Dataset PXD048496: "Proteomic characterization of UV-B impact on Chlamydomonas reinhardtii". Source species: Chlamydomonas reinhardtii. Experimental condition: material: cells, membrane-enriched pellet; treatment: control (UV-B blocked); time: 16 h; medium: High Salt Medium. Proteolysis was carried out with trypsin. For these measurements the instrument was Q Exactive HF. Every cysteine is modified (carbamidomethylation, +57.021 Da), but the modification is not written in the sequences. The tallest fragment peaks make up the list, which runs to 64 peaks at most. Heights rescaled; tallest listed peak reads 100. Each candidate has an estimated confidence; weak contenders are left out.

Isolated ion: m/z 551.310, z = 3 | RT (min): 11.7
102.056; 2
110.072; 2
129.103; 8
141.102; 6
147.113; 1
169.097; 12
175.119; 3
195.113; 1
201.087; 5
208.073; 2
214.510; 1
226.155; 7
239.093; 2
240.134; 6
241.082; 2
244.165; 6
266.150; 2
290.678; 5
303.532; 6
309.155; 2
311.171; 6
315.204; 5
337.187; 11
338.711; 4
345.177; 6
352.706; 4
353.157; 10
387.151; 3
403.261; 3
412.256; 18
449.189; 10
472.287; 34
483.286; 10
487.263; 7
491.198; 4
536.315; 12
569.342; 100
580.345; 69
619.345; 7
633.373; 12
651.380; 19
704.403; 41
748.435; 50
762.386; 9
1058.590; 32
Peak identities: [(102.06, "immonium E"), (129.10, "y1-H2O"), (141.10, "int. PA-CO"), (147.11, "y1"), (169.10, "int. PA"), (201.09, "b2"), (226.16, "y2-H2O"), (240.13, "int. PAA"), (244.17, "y2"), (266.15, "int. PAP"), (290.68, "y6 2+"), (311.17, "int. PAAA"), (315.20, "y3"), (337.19, "b7-H2O 2+"), (412.26, "y4"), (483.29, "y5"), (536.32, "int. PKPAAA"), (580.35, "y6"), (651.38, "y7"), (748.44, "y8"), (1058.59, "y12")]
Proposed peptides:
  AEPAPKPAAAPAPAPAPK, probability 0.99
Monoisotopic mass: 1650.9093 Da; Intensity explained: 51%; Bond coverage: 10 of 17; Protein: Rhodanese domain-containing protein (CHLRE_05g247450v5, A0A2K3DS48); Position in protein: 820-837; Species: Chlamydomonas reinhardtii; Neutral mass: 1650.908 Da; Residues whose order the peaks leave open: A1-E2, P3-K6, P7-A10